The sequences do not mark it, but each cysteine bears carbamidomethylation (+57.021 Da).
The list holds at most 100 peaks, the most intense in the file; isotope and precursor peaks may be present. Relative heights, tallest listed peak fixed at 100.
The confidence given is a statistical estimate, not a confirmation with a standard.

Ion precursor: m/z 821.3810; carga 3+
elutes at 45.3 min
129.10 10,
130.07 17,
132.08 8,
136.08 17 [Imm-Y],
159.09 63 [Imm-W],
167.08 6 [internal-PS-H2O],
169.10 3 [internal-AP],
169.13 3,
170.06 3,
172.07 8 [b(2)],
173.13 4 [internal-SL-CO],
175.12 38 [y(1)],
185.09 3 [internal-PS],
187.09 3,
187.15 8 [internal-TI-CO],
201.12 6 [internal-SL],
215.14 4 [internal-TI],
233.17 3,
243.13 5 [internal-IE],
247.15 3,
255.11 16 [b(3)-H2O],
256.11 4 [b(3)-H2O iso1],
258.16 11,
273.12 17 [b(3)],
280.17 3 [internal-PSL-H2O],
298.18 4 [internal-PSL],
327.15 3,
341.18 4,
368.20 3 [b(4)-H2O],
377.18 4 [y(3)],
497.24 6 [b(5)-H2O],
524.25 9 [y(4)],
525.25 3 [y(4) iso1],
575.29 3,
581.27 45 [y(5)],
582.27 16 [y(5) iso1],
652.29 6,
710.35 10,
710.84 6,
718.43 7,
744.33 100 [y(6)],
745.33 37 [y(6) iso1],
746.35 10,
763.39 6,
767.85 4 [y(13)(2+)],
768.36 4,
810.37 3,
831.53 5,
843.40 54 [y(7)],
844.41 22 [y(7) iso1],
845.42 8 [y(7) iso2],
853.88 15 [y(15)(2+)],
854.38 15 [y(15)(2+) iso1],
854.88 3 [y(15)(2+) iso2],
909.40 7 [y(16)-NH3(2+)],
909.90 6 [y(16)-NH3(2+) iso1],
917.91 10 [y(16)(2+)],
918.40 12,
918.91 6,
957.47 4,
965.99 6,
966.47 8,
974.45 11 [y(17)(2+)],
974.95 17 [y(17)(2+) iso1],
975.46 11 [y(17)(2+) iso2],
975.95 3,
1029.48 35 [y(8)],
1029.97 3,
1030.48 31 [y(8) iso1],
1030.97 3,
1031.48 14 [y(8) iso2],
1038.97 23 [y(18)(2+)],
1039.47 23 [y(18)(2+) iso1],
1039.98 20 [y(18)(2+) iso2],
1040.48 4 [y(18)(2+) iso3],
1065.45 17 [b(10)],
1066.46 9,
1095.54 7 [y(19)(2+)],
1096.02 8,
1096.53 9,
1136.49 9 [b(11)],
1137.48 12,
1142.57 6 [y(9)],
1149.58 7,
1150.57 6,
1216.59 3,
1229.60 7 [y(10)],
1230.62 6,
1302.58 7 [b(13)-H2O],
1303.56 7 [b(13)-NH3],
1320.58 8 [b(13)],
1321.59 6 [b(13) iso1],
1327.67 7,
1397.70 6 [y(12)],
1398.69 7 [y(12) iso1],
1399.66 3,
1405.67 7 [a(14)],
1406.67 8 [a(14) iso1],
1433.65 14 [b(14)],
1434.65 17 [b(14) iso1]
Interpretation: GNTIEIQGDDAPSLWVYGFSDR with a sodium ion in place of a proton (+21.982 Da); the site is not settled, 90%
Protein match: Beta-crystallin B1 (CRYBB1, P53674)
Residues: 161-182
Protein's organism: Homo sapiens

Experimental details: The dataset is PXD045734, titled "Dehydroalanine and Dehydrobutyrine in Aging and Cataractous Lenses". Species: Homo sapiens. The proteins were cleaved with trypsin. The peptide ions were fragmented by HCD; the mass spectrometer was Q Exactive.